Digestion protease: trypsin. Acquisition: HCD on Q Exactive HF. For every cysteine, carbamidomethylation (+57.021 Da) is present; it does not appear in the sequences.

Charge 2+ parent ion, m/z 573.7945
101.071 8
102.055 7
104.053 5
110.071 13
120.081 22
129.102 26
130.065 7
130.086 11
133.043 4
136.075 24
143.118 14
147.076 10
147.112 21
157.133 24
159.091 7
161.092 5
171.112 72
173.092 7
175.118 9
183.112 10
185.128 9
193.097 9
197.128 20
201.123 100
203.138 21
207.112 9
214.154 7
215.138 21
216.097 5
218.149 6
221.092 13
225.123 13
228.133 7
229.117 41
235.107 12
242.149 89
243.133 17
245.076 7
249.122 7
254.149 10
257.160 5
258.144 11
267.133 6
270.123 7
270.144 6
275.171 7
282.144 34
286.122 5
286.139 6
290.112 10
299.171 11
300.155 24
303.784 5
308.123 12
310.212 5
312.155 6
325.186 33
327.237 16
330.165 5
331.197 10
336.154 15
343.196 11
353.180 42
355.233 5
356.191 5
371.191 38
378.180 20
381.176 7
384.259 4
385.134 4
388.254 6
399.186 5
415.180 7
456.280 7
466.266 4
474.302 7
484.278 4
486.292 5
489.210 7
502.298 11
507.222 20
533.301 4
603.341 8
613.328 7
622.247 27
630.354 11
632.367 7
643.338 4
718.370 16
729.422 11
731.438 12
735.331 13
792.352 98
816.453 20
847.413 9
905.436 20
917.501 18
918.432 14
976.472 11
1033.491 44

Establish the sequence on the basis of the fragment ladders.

The precursor has m/z 573.7945 and charge 2+, which gives a neutral mass of 1145.574 Da.

Reading from the C-terminal end, the y series starts at water plus a proton (19.018):
y1 147.112: +128.094 = K
y2 218.149: +71.037 = A
y3 378.180: +160.031 = C(+57.02)
y4 507.222: +129.042 = E
y5 622.247: +115.025 = D
y6 735.331: +113.084 = L/I
y7 792.352: +57.021 = G
y8 905.436: +113.084 = L/I
y9 976.472: +71.036 = A
y10 1033.491: +57.019 = G
From: last y ion; to: whole peptide (MH+); difference: 113.09 = L/I

b series (read from the N-terminus; start 1.007, a proton):
b2 171.112: +170.105 = a gap consistent with A + V, or G + L/I
b3 242.149: +71.037 = A
b4 355.233: +113.084 = L/I

The peptide that matches is IGAIGIDECAK, with a calculated mass of 1145.575 Da. The ladders do not distinguish L from I.

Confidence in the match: 99%
Peak assignments: immonium E = 102.055 | y(1)-H2O = 129.102 | y(1)-NH3 = 130.086 | immonium C(cam) = 133.043 | a(2) = 143.118 | y(1) = 147.112 | b(2) = 171.112 | y(2)-NH3 = 201.123 | a(3) = 214.154 | y(2) = 218.149 | b(3) = 242.149 | int(GID) = 286.139 | int(GAIG) = 299.171 | a(4) = 327.237 | b(4) = 355.233 | y(3) = 378.180 | int(GIDE) = 415.180 | y(4)-H2O = 489.210 | y(4) = 507.222 | y(5) = 622.247 | y(6) = 735.331 | y(7) = 792.352 | y(8) = 905.436 | y(9) = 976.472 | y(10) = 1033.491